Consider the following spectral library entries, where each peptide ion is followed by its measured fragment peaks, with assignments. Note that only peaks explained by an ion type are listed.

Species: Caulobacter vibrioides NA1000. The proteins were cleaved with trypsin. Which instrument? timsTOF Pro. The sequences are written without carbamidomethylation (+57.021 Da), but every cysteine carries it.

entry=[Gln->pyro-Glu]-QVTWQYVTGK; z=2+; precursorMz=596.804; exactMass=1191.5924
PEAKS
881.452:12 y7
789.351:30 b6
695.371:100 y6
678.348:30 y6-NH3
677.363:6 y6-H2O
626.294:15 b5
567.313:69 y5
498.230:8 b4
480.224:8 b4-H2O
470.238:10 a4
441.223:6 y7^2
432.715:5 y7-NH3^2
416.190:19 int. TWQ
404.252:25 y4
315.144:10 int. WQ
305.181:16 y3
288.133:16 int. TW
260.138:20 int. TW-CO
Match confidence: firm, 99%

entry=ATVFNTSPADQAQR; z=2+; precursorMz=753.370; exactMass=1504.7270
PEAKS
1505.733:28 precursor
1315.640:5 y12-H2O
1234.580:39 y11
1088.516:16 y10+i
1087.512:14 y10
1069.494:16 y10-H2O
973.468:31 y9
872.422:47 y8
785.389:100 y7
704.328:10 b7-NH3
703.345:16 b7-H2O
688.337:11 y6
667.323:6 y12^2
658.319:5 y12-H2O^2
634.317:15 b6
617.297:19 y5
616.313:6 b6-H2O
533.272:9 b5
516.243:5 b5-NH3
502.273:12 y4
462.231:5 int. TVFN
419.230:11 b4
391.234:11 a4
374.215:6 y3
363.167:5 int. FNT
361.186:8 int. VFN
254.147:15 b3-H2O
Match confidence: firm, 99%